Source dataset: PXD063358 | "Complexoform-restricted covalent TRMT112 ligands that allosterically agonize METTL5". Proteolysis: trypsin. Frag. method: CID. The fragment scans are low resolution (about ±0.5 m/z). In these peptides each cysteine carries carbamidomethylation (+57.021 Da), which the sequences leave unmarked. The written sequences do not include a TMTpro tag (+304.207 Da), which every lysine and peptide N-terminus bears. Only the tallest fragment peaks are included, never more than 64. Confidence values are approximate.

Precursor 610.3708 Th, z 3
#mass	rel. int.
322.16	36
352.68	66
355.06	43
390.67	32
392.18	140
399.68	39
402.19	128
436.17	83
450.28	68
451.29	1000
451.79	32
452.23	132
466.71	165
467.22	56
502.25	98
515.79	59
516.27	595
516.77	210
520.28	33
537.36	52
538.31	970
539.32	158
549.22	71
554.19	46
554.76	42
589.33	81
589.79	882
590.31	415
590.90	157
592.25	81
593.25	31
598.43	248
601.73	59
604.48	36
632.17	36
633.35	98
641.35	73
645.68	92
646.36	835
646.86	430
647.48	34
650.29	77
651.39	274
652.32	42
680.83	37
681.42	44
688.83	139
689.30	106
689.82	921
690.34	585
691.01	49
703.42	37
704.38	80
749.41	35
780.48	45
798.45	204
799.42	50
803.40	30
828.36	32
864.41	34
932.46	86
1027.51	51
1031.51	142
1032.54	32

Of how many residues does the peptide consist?
Peptide length = 11 residues.

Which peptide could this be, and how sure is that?
1. SVVLNDVFLSK	99%

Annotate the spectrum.
| m/z | ion |
|---|---|
| 451.29 | y1+ |
| 538.31 | y2+ |
| 651.39 | y3+ |
| 798.45 | y4+ |
| 392.18 | b1+ |
| 590.31 | b3+ |
| 703.42 | b4+ |
| 932.46 | b6+ |
| 466.71 | b6++ |
| 1031.51 | b7+ |
| 516.27 | b7++ |
| 589.79 | b8++ |
| 646.36 | b9++ |
| 689.82 | b10++ |
| 520.28 | y2-H2O+ |
| 633.35 | y3-H2O+ |
| 780.48 | y4-H2O+ |
| 539.32 | y2+ M+1 |
| 652.32 | y3+ M+1 |
| 1032.54 | b7+ M+1 |